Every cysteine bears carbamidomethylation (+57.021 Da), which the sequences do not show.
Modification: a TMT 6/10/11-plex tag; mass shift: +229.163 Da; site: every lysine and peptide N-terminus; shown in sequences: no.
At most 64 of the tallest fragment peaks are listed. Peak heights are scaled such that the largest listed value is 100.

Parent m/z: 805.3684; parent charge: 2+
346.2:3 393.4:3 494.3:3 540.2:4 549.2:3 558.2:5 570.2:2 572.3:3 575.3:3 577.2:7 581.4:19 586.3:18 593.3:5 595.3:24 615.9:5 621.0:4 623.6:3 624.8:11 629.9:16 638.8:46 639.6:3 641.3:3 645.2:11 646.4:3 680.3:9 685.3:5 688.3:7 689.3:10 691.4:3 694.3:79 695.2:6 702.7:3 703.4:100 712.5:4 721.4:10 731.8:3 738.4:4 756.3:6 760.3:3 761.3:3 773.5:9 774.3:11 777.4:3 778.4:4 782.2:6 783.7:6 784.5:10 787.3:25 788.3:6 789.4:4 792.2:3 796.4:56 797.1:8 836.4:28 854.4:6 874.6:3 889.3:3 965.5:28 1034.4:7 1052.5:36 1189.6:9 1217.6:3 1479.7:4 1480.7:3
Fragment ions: 558.2 y4, 645.2 y5 +S, 774.3 y6 +E, 889.3 y7 +D, 1217.6 y10 +TVQ, 393.4 b1 +Y, 494.3 b2 +T, 593.3 b3 +V, 721.4 b4 +Q, 836.4 b5 +D, 965.5 b6 +E, 1052.5 b7 +S, 1189.6 b8 +H, 595.3 b8(2+), 638.8 b9(2+) +S, 540.2 y4-H2O, 756.3 y6-H2O, 575.3 b3-H2O, 1034.4 b7-H2O, 586.3 b8-H2O(2+), 629.9 b9-H2O(2+), 694.3 b10-H2O(2+), 703.4 b4-H2O or b10(2+), 796.4 precursor-H2O(2+)
Ranked matches:
1) YTVQDESHSEW | 99%
PTMs: only the fixed ones | Chemical formula: C68[13C]4H101N16[15N]O25 | Calculated mass: 1608.7259 Da | Error: -2.3 ppm | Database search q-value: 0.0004 | Observed mass: 1608.722 Da | Stretches of unproven order: E10-W11

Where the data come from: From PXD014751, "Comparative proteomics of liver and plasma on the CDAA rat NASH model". Sampled organism(s): Rattus norvegicus. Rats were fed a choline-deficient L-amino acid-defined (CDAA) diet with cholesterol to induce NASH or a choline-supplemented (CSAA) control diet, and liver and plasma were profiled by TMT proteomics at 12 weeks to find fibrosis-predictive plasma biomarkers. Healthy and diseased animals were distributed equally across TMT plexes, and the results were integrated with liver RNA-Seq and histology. Sample details: strain: Han Wistar (RjHan:WI); time: 12 weeks on diet; diet: CDAA and CSAA animals mixed in one TMT plex. The protease here was trypsin. Instrument used: Orbitrap Fusion Lumos. Fragmentation used: CID. Fragments were measured at unit resolution, so match them within 0.5 m/z.